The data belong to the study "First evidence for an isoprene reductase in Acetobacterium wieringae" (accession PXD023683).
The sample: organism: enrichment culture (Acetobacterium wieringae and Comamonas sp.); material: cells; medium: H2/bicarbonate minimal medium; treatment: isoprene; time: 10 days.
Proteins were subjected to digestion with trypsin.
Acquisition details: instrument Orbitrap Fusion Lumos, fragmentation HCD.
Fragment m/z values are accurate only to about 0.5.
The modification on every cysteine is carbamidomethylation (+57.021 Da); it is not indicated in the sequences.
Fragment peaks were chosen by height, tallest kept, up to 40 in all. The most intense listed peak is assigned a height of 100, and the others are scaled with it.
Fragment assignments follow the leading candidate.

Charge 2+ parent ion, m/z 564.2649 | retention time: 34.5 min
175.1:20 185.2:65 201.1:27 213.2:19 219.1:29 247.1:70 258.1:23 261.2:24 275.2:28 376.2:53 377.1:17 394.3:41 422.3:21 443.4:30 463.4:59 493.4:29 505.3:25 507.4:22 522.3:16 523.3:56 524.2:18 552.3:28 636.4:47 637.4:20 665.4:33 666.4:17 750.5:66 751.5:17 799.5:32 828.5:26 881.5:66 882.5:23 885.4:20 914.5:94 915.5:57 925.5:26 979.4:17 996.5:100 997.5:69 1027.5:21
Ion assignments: y2 +QK 275.2; y3 +T 376.2; y4 +F 523.3; y5 +L 636.4; y6 +N 750.5; y7 +M 881.5; y8 +D 996.5; b2 +MD 247.1; y2-NH3 258.1; y4-H2O 505.3; y8-NH3 979.4; a2 219.1; y3 13C 377.1; y4 13C 524.2; y5 13C 637.4; y6 13C 751.5; y7 13C 882.5; y8 13C 997.5
Hits:
#1 MDMNLFTQK	0.99
Calculated mass: 1126.5151 Da | Mass error: +0.1 ppm | Explained intensity: 51% | Observed mass: 1126.515 Da